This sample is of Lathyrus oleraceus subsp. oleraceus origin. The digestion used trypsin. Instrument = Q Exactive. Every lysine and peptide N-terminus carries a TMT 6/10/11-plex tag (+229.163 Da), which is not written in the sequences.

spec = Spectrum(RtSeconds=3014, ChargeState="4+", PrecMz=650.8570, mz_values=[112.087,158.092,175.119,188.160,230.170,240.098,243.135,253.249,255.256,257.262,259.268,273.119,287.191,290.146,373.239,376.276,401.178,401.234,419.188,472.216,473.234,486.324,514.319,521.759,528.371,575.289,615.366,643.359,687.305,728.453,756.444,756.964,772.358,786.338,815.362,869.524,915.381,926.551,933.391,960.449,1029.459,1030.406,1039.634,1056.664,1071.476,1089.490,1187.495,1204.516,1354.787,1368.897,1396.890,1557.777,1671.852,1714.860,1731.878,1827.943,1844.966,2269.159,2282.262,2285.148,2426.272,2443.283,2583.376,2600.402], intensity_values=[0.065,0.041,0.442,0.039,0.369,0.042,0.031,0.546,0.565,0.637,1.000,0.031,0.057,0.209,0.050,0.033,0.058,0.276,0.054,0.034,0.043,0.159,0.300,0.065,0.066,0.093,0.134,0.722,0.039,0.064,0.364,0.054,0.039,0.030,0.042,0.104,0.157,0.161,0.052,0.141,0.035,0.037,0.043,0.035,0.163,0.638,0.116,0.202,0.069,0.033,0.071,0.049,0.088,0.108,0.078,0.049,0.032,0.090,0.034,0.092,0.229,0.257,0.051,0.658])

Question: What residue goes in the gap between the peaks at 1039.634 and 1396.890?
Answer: The two peaks differ by 357.256; this matches lysine (K) with a TMT 6/10/11-plex tag, residue mass 357.258.

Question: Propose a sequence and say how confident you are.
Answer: GNLELLGLKN[Deamidated]EQQEREDR (0.98)

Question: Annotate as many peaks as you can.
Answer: 175.119 [y(1)+], 290.146 [y(2)+], 419.188 [y(3)+], 575.289 [y(4)+], 960.449 [y(7)+], 1089.490 [y(8)+], 1204.516 [y(9)+], 1731.878 [y(12)+], 1844.966 [y(13)+], 287.191 [b(1)+], 401.234 [b(2)+], 514.319 [b(3)+], 643.359 [b(4)+], 756.444 [b(5)+], 869.524 [b(6)+], 926.551 [b(7)+], 1039.634 [b(8)+], 1396.890 [b(9)+], 2426.272 [b(17)+], 158.092 [y(1)-NH3+], 273.119 [y(2)-NH3+], 401.178 [y(3)-H2O+], 687.305 [y(5)-NH3+], 815.362 [y(6)-NH3+], 472.216 [y(7)-NH3++], 1071.476 [y(8)-H2O+], 1187.495 [y(9)-NH3+], 1714.860 [y(12)-NH3+], 1827.943 [y(13)-NH3+], 373.239 [a(2)+], 486.324 [a(3)+], 615.366 [a(4)+], 728.453 [a(5)+], 1368.897 [a(9)+], 2600.402 [parent+], 243.135 [int. LE], 528.371 [int. GLK], 112.087 [Imm-R-NH3], 230.170 [cleaved tag]

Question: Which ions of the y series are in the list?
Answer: y1, y2, y3, y4, y7, y8, y9, y12 and y13.

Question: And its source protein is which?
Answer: Convicilin (CVCA, P13915, Pisum sativum), residues 435 to 452; the same sequence is also encoded elsewhere (other genes: 3).

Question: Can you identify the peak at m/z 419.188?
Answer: The peak at m/z 419.188 is y(3)+: the last 3 residues (EDR), charge 1+.

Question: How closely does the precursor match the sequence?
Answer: m/z (calc) = 650.8566; error = +0.7 ppm.